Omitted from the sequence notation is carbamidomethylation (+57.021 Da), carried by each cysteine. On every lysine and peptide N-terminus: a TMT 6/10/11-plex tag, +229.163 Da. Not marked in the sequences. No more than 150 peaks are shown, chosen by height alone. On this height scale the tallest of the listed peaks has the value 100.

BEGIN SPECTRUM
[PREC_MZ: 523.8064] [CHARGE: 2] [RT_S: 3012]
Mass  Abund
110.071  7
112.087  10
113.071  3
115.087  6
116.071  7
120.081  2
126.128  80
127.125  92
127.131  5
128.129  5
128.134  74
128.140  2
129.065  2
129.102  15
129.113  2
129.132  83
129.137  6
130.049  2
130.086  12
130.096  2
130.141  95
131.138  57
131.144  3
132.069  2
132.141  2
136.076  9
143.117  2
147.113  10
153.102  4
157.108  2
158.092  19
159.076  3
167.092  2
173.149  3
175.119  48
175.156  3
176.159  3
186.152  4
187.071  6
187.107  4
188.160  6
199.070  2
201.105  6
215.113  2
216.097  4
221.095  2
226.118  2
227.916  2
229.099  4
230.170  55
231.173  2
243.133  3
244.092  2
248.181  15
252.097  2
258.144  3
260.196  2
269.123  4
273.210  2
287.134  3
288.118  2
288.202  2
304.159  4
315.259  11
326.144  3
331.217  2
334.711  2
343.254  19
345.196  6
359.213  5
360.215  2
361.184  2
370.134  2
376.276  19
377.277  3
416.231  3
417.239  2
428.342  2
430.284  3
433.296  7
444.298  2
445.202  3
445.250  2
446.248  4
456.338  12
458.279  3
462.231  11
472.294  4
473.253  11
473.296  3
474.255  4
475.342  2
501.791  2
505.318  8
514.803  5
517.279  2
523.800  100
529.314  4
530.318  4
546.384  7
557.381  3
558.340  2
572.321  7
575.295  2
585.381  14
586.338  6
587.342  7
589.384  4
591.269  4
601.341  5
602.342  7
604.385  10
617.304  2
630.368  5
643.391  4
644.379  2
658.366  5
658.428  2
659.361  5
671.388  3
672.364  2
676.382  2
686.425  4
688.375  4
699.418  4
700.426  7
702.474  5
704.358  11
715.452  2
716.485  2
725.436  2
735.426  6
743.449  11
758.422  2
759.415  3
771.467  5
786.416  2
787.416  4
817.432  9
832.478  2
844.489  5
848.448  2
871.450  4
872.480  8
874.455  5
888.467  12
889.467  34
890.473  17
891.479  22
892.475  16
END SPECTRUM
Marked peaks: y1 = 175.119, y2 = 304.159, y3 = 361.184, y4 = 462.231, y5 = 591.269, y6 = 704.358, b1 = 343.254, b2 = 456.338, b3 = 585.381, b4 = 686.425, b5 = 743.449, y1-H2O = 157.108, y1-NH3 = 158.092, y2-NH3 = 287.134, y4-NH3 = 445.202, b5-H2O = 725.436, a1 = 315.259, a2 = 428.342, a3 = 557.381, a5 = 715.452, precursor-H2O^2+ = 514.803, internal ETG = 288.118, imm. R-NH3 = 112.087, imm. R = 129.113, tag ion = 230.170, tag reporter = 126.128, tag reporter = 127.125, tag reporter = 127.131, tag reporter = 128.129, tag reporter = 128.134, tag reporter = 128.140, tag reporter = 129.132, tag reporter = 129.137, tag reporter = 130.141, tag reporter = 131.138, tag reporter = 131.144, tag reporter 13C = 132.141, tag ion 13C = 231.173
Interpretation: LIETGER (prob. 99%)
Modifications: only the fixed ones | Formula: C42[13C]4H80N11[15N]O15 | Precursor error: +1.1 ppm | Matched intensity: 54% | Cleavages seen: 6 of 6 | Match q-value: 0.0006 | Source protein: Transcription and mRNA export factor ENY2 (ENY2, Q9NPA8) | Protein's organism: Homo sapiens

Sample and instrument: Taxon: Homo sapiens. Sample details: strain: HEK293; material: cell lysate; treatment: anti-myc co-immunoprecipitation (PMP22 bait); extract: anti-myc immunoprecipitate; method: TMT 6-plex, MudPIT LC-MS/MS. The proteins had been digested by trypsin. Fragmentation mode: HCD.